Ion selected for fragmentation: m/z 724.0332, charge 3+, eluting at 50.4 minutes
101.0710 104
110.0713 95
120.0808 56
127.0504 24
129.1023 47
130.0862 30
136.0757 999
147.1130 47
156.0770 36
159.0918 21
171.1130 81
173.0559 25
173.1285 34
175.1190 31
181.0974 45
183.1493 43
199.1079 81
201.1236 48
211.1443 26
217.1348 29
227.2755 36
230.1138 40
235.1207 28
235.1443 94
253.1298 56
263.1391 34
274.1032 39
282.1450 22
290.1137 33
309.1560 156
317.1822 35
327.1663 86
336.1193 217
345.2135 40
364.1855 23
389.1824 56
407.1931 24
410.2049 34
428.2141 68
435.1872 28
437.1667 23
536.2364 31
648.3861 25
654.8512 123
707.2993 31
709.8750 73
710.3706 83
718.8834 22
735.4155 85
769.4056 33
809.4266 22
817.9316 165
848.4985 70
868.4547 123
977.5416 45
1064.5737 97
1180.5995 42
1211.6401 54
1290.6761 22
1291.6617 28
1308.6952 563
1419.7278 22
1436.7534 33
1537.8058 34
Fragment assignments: 147.11 y1 +K, 345.21 y3 +PT, 648.39 y5 +FR, 735.42 y6 +S, 848.50 y7 +L, 977.54 y8 +E, 1064.57 y9 +S, 1211.64 y10 +F, 1308.70 y11 +P, 654.85 y11 2+, 1436.75 y12 +Q, 718.88 y12 2+, 1537.81 y13 +T, 769.41 y13 2+, 817.93 y14 2+ +P, 868.45 y15 2+ +T, 173.06 b2 +GD, 336.12 b3 +Y, 435.19 b4 +V, 536.24 b5 +T, 129.10 y1-H2O, 130.09 y1-NH3, 1290.68 y11-H2O, 1291.66 y11-NH3, 1419.73 y12-NH3, 709.88 y12-H2O 2+, 710.37 y12-NH3 2+, 407.19 a4, 171.11 internal TP-CO, 173.13 internal VT-CO, 181.10 internal TP-H2O, 199.11 internal TP, 201.12 internal VT, 230.11 internal TQ, 235.14 internal YV-CO, 263.14 internal YV, 309.16 internal PTQ-H2O, 327.17 internal PTQ, 364.19 internal YVT, 428.21 internal TPTQ, 101.07 imm(Q), 120.08 imm(F), 136.08 imm(Y)
Top candidate: GDYVTPTQPFSELSFRPTK
Chance of being right: 99%
Mods: none
Calculated monoisotopic mass: 2169.0742 Da
Mass error: +1.6 ppm
Explained intensity: 84%
Backbone bonds with an ion: 15 of 18
Observed mass: 2169.078 Da

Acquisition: Digestion: trypsin. Fragmentation method: HCD.